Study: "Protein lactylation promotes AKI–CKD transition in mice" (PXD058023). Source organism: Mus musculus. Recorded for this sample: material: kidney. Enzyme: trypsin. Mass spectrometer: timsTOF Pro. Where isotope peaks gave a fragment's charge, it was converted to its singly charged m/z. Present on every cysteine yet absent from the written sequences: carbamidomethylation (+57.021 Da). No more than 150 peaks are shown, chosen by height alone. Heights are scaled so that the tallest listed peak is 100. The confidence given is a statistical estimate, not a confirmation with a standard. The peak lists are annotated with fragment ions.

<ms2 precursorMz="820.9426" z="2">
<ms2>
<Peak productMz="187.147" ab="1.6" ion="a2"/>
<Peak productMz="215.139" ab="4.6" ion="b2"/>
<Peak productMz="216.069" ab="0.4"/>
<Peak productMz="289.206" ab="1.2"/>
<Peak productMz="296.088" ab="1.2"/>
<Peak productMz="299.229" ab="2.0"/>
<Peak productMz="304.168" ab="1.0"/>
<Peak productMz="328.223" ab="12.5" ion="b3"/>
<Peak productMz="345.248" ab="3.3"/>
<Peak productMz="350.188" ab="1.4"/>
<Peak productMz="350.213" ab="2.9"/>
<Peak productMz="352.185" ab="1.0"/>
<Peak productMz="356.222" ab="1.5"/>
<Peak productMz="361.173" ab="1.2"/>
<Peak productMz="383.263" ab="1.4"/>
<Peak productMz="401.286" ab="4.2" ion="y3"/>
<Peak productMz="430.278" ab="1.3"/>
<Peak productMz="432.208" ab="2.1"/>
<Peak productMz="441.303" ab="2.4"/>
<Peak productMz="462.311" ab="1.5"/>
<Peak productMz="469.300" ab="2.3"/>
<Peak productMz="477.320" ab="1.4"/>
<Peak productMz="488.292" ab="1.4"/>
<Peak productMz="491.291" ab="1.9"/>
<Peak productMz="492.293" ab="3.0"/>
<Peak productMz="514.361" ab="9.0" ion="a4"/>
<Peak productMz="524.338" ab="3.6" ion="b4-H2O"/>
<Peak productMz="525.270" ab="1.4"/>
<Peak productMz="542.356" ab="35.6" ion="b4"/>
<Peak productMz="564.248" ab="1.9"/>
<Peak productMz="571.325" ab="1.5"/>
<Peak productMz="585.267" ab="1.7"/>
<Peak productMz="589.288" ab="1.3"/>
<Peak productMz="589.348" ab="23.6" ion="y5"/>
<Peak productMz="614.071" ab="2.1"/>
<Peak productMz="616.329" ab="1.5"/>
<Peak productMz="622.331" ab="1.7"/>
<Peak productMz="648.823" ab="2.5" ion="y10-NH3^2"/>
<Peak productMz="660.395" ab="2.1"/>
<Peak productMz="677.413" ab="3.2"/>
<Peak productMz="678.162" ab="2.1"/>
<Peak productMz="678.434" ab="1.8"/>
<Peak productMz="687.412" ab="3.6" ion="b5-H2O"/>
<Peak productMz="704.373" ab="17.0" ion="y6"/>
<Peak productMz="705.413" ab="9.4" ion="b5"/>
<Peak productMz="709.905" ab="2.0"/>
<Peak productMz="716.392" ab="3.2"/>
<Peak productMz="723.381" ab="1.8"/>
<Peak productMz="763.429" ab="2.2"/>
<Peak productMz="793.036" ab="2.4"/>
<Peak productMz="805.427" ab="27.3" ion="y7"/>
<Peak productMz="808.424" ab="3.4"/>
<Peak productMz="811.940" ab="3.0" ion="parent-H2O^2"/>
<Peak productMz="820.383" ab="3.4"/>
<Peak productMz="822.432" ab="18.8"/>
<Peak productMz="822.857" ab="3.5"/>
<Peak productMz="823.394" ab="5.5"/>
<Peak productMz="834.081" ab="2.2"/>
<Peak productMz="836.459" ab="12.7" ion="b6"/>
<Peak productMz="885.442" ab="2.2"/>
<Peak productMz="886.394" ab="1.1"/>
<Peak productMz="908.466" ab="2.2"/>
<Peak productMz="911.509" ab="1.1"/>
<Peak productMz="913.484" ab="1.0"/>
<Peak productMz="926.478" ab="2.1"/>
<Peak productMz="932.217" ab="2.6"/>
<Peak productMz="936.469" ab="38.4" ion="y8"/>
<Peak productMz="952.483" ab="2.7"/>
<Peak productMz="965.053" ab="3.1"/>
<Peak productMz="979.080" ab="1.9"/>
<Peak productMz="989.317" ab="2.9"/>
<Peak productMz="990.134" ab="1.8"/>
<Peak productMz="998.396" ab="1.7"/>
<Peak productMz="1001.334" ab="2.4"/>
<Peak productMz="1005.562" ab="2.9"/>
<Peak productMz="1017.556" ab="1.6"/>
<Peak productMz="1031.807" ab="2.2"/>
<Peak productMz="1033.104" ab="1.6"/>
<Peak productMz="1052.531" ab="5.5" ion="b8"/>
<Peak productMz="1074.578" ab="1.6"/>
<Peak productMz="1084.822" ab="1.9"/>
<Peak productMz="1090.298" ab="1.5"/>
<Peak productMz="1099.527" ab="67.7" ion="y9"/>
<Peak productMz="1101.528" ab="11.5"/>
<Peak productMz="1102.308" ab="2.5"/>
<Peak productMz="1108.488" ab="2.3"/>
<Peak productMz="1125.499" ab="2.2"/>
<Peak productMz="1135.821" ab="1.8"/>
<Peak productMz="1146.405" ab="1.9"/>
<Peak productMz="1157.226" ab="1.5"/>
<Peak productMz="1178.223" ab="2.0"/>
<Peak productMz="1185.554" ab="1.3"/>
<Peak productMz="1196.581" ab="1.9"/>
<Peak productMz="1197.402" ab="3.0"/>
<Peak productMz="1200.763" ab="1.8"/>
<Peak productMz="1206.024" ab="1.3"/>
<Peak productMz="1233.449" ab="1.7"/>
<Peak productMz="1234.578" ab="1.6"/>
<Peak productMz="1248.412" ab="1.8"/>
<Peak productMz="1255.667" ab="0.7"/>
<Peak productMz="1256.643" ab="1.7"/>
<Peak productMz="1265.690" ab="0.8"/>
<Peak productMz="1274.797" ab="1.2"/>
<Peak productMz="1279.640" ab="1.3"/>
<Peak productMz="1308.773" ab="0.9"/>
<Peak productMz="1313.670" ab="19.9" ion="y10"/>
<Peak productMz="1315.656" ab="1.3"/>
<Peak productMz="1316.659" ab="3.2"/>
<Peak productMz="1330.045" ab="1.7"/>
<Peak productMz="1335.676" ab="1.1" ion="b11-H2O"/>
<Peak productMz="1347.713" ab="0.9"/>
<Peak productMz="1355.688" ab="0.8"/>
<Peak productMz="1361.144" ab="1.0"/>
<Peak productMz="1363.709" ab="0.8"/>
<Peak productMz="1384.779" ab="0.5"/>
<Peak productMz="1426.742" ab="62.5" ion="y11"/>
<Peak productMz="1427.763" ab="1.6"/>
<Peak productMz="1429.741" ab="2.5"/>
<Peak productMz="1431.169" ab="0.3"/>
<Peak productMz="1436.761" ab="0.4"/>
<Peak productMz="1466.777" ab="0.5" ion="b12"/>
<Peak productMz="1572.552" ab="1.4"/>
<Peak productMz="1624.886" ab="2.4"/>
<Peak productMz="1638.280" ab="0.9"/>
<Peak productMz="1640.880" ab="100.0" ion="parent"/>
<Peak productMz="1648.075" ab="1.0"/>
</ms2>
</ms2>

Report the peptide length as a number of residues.
Residue count: 13.

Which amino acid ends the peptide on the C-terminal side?
R = arginine.

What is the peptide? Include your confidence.
TILK(hib)YMTDGMLLR
Certainty: 90%

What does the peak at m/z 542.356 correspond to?
What appears at m/z 542.356 is b4, namely the first 4 residues (TILK), charge 1+.

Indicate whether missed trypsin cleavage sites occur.
No, none.

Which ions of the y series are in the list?
y3, y5, y6, y7, y8, y9, y10 and y11.

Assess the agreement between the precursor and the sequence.
Compared with the calculated m/z (820.9411), the error amounts to +1.8 ppm.